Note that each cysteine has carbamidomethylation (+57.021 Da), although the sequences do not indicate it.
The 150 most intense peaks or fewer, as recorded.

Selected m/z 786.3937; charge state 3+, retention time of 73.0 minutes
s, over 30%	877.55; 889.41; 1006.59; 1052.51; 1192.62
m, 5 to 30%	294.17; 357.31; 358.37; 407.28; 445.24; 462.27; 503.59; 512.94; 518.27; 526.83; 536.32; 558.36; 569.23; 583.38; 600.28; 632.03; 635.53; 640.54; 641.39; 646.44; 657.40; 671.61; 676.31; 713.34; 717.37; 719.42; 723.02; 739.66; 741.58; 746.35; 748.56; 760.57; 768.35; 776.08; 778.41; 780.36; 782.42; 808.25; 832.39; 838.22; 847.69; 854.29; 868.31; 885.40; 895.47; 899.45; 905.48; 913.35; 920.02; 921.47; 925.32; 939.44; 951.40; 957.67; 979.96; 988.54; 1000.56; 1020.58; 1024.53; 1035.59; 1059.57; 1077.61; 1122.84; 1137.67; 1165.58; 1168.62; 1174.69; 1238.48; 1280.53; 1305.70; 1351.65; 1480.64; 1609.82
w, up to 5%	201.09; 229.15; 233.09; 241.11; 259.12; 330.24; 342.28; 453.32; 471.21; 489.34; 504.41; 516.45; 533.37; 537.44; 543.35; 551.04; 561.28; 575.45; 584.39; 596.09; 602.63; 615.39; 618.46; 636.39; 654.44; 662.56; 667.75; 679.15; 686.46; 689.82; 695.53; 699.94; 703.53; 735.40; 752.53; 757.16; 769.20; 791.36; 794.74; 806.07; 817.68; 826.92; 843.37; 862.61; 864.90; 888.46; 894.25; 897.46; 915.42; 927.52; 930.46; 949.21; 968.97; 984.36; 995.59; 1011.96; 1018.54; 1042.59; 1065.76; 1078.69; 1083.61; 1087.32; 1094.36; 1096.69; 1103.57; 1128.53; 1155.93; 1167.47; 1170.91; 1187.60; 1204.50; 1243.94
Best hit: IFDRNADGYLDAEELVEIFK
Confidence: high, 99%
Alternatives: n/a
Elemental formula: C107H161N25O35; Mass error: +0.2 ppm; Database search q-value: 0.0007; Protein: Calglandulin (TNNC2, A0A6J0URS6); Location: 179-198; Taxon: Pogona vitticeps; Measured neutral mass: 2356.159 Da; Residues whose order the peaks leave open: I1-N5, F19-K20
Explained peaks: y2 = 294.17 | y3 = 407.28 | b9++ = 526.83 | y4 = 536.32 | y4 M+1 = 537.44 | y5 = 635.53 | y5 M+1 = 636.39 | b5 = 646.44 | b12++ = 676.31 | b6 = 717.37 | y6 = 748.56 | precursor-H2O+++ = 780.36 | b7 = 832.39 | y7 = 877.55 | b8 = 889.41 | y8-H2O = 988.54 | y8 = 1006.59 | a9 = 1024.53 | b9 = 1052.51 | y9-H2O = 1059.57 | y9 = 1077.61 | y9 M+1 = 1078.69 | b10 = 1165.58 | y10 = 1192.62 | b11 = 1280.53 | y11 = 1305.70 | b12 = 1351.65 | b13 = 1480.64 | b14 = 1609.82

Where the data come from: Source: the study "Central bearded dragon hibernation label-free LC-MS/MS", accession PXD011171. The sample was sourced from Pogona vitticeps. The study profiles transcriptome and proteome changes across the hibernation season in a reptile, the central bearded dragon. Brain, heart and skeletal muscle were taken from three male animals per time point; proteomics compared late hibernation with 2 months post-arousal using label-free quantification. Proteins were digested with trypsin. The instrument in this experiment was Orbitrap Fusion Lumos. Low-resolution MS/MS; allow 0.5 m/z on fragment masses.